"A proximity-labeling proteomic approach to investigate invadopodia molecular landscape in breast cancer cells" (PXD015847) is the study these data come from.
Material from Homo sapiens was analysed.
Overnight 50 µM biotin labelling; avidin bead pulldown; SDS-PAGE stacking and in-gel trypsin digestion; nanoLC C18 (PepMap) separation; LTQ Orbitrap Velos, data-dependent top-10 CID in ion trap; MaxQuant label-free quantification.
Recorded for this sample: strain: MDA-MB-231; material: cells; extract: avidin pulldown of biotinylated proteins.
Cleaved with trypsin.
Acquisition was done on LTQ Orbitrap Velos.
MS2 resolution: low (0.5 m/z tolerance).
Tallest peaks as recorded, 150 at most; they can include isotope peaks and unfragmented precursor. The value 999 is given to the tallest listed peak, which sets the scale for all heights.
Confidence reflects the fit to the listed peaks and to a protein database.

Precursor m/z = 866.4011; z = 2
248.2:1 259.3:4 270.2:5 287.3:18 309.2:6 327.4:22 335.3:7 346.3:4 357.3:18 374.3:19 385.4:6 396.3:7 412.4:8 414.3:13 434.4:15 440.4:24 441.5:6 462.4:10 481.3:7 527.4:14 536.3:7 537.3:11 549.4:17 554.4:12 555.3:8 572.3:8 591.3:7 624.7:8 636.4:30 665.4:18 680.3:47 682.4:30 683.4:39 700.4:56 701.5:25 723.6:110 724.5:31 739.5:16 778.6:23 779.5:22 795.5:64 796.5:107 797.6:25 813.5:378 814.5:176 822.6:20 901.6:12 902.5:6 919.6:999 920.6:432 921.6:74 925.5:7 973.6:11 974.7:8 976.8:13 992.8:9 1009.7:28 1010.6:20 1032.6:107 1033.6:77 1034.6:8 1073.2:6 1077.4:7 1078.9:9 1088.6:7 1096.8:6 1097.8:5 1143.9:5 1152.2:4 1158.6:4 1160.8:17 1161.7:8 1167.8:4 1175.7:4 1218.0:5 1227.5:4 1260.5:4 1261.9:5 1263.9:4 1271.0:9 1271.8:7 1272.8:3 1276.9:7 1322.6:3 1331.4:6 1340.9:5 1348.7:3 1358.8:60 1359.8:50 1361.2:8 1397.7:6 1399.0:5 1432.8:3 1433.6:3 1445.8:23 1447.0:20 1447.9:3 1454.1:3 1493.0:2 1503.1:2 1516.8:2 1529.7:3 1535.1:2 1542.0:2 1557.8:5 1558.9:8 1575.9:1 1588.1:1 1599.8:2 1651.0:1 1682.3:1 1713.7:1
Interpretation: (+57.02)-NDSPTQIPVSSDVC(+57.02)R - 50%; alternatively ND(+57.02)SPTQIPVSSDVC(+57.02)R - 20%
Neutral mass: 1730.788 Da
Annotated peaks (first sequence): 636.4 [y5]; 680.3 [y12++]; 682.4 [b6-H2O]; 683.4 [b6-NH3]; 700.4 [b6]; 701.5 [b6 isotope]; 723.6 [y6 or y13++]; 795.5 [b7-H2O]; 796.5 [b7-NH3]; 797.6 [b7-NH3 isotope]; 813.5 [b7]; 814.5 [b7 isotope]; 919.6 [y8]; 920.6 [y8 isotope]; 1009.7 [b9]; 1010.6 [b9 isotope]; 1032.6 [y9]; 1033.6 [y9 isotope]; 1358.8 [y12]; 1359.8 [y12 isotope]; 1445.8 [y13]; 1447.0 [y13 isotope]